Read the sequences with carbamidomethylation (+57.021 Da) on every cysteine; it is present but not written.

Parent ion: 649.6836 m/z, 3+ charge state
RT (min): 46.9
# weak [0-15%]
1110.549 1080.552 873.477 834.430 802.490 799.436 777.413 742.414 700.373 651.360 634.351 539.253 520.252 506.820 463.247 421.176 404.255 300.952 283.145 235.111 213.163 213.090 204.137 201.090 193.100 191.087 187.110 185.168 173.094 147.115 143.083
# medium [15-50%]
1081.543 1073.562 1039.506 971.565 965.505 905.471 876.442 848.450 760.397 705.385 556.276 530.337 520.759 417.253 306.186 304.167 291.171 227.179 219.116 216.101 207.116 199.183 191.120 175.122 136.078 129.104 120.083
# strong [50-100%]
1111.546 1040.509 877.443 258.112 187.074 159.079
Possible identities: unknown
Measured neutral mass: 1946.029 Da

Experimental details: Experimental condition: material: bacterial cells; medium: meat simulation medium; time: exponential growth phase. Proteins were digested with trypsin. Spectra from Q Exactive HF-X, fragmentation method HCD.